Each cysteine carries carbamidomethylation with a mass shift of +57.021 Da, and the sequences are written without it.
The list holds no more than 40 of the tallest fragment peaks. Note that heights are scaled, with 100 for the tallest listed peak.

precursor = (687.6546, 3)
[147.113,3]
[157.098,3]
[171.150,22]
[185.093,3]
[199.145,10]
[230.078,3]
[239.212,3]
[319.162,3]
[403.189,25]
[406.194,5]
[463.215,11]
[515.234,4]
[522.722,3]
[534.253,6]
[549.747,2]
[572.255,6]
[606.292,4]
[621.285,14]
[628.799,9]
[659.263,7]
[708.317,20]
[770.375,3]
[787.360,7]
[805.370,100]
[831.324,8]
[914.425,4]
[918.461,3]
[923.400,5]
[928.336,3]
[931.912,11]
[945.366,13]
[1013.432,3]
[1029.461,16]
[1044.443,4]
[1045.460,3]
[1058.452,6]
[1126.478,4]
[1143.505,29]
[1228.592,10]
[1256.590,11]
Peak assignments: {"y1": 147.113, "y3": 319.162, "y4": 406.194, "y5": 463.215, "y6": 534.253, "y7": 621.285, "y8": 708.317, "y9": 805.370, "y9++": 403.189, "y10": 918.461, "y19++": 931.912, "b2": 199.145, "b7": 770.375, "b9": 914.425, "b10": 1029.461, "b10++": 515.234, "b11": 1143.505, "b11++": 572.255, "b12": 1256.590, "b12++": 628.799, "y9-H2O": 787.360, "y19-NH3++": 923.400, "b11-NH3": 1126.478, "a2": 171.150, "a12": 1228.592, "internal VG": 157.098, "internal PS": 185.093, "internal DN": 230.078}
Rank 1: VVGDRENGSDNLPSSAGSGDK
Confidence in the match: 90%
PTMs: none | Chemical formula: C81H133N27O36 | Error: +0.6 ppm | Matched intensity: 85% | Neutral mass: 2059.942 Da | Stretches of unproven order: G3-N7, G8-S9, G19-D20

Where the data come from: The sample comes from Homo sapiens. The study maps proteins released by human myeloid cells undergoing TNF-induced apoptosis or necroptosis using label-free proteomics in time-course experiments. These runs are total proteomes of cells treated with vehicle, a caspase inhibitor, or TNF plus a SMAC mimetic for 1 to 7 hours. Sample details: time: 7 h; method: label-free. The peptides come from proteins digested with trypsin. MS/MS fragmentation: HCD.